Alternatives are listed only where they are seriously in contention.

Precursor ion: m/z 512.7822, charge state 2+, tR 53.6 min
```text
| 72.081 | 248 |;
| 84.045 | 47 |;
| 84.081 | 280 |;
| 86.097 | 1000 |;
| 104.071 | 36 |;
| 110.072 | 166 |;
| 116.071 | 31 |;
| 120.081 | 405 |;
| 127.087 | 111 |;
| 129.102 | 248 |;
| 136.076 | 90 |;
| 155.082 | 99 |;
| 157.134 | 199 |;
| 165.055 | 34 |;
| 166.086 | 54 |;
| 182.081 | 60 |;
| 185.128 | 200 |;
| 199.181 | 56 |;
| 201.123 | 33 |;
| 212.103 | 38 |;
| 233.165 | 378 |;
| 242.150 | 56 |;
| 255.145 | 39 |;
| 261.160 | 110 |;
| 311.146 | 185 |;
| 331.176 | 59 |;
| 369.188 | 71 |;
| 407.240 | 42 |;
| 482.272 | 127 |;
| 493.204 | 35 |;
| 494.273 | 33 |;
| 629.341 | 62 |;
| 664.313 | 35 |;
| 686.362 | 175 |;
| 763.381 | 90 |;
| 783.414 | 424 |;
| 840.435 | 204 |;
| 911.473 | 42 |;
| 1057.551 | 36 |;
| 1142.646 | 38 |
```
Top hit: IAGPGFINVH (confidence 99%)
Modifications: none | Elemental formula: C48H73N13O12 | Calculated mass: 1023.5502 Da | Precursor mass error: -0.3 ppm | Share of listed intensity explained: 73% | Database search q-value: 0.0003 | From protein: Arginine--tRNA ligase, cytoplasmic (RARS1, P54136) | Residues: 156-165 | Organism: Homo sapiens | Precursor neutral mass: 1023.550 Da
Assigned peaks:
imm(L/I): 86.097
y7: 783.414
imm(F): 120.081
int FI-CO: 233.165
imm(V): 72.081
y8: 840.435
b2: 185.128
a2: 157.134
y6: 686.362
imm(H): 110.072
y4: 482.272
int GP-CO: 127.087
int FI: 261.160
int GP: 155.082
y3: 369.188
y5: 629.341
b3: 242.150
y9: 911.473
y2: 255.145
int GPG: 212.103

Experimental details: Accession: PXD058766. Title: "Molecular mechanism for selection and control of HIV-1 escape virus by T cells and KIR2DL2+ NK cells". Species listed for the study: Homo sapiens and Human immunodeficiency virus 1. The sample: strain: CD4.221-C*12:02; material: B lymphoblastoid cells; treatment: HIV-1 NL4-3 PolV472A infection; genotype: virus Pol V472A mutant; time: 3 days post infection; extract: HLA class I peptides (W6/32 immunoprecipitation); fraction: even fraction pool. The peptides were not produced by a protease digestion step. The instrument was Q Exactive HF.